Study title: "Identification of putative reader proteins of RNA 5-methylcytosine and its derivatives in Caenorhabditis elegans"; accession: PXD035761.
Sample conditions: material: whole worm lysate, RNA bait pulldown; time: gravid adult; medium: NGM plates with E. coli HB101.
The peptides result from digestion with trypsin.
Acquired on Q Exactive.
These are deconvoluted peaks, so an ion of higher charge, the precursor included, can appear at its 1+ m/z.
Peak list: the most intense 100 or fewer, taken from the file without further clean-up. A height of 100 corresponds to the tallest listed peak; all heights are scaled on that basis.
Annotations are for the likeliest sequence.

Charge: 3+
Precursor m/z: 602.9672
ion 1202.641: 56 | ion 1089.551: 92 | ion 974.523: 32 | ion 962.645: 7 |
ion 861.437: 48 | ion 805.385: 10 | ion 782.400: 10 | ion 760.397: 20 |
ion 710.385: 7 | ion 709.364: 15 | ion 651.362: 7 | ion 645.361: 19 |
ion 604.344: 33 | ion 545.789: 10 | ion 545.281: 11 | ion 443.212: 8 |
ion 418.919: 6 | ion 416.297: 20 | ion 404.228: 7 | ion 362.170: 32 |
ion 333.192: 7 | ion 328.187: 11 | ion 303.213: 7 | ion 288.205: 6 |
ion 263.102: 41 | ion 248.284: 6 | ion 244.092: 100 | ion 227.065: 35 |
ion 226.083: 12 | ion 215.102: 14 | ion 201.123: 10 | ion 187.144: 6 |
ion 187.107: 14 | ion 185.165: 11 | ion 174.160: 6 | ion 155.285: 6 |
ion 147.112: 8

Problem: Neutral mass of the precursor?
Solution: The m/z less the proton mass (1.00728), all multiplied by 3, is 1805.880 Da.

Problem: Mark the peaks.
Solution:
m/z 147.112: y1 +K
m/z 303.213: y2 +R
m/z 416.297: y3 +I
m/z 645.361: y5 +ND
m/z 760.397: y6 +D
m/z 861.437: y7 +T
m/z 974.523: y8 +L
m/z 1089.551: y9 +D
m/z 545.281: y9++
m/z 1202.641: y10 +I
m/z 651.362: y11++ +V
m/z 782.400: y13++ +FD
m/z 244.092: b2 +DQ
m/z 226.083: b2-H2O
m/z 227.065: b2-NH3
m/z 187.107: internal DV-CO
m/z 215.102: internal DV
m/z 263.102: internal FD
m/z 328.187: internal DVI
m/z 362.170: internal FDV
m/z 443.212: internal DVID

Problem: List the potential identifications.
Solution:
- DQFDVIDLTDNDIRK	99%

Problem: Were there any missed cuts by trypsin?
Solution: Yes, 1: after R14.